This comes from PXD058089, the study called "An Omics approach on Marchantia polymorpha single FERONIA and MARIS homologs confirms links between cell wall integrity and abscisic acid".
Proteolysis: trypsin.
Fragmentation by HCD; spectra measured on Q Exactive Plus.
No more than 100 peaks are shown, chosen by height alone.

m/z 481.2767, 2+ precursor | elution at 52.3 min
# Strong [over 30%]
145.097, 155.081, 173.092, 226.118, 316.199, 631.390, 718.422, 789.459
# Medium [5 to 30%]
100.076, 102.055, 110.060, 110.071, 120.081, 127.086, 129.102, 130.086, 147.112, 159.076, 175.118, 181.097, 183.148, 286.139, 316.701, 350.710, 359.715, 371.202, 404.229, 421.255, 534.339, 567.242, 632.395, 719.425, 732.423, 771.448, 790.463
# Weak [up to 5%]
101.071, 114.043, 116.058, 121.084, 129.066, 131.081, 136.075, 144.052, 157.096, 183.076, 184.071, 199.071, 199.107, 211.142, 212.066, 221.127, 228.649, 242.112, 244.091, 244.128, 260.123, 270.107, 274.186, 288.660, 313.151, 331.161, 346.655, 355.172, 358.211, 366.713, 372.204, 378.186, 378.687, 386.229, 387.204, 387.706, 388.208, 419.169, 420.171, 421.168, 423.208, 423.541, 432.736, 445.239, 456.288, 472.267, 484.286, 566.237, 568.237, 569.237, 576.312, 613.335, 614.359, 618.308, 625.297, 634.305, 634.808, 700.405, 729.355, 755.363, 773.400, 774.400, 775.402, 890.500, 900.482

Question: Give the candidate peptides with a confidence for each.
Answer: ATASPIFVR (99%)

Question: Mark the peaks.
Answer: y1 = 175.118; y2 = 274.186; y3 = 421.255; y4 = 534.339; y5 = 631.390; y5^2+ = 316.199; y6 = 718.422; y6^2+ = 359.715; y7 = 789.459; y8 = 890.500; b2 = 173.092; b3 = 244.128; b4 = 331.161; y3-17 = 404.229; y5-17 = 614.359; y6-18^2+ = 350.710; y7-18 = 771.448; y7-18^2+ = 386.229; b2-18 = 155.081; b3-18 = 226.118; b4-18 = 313.151; a2 = 145.097; p-18^2+ = 472.267; internal AS-28 = 131.081; internal AS = 159.076; internal PI-28 = 183.148; internal PI = 211.142; internal TAS-18 = 242.112; internal TAS = 260.123; internal PIF = 358.211; imm(F) = 120.081; imm(F) isotope = 121.084; y5^2+ isotope = 316.701; y5 isotope = 632.395; y6 isotope = 719.425; y7 isotope = 790.463

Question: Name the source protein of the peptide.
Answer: NADPH--cytochrome P450 reductase (AXG93_3786s1130, A0A176VZK1), residues 610 to 618; the same sequence is also encoded elsewhere (other genes: 1).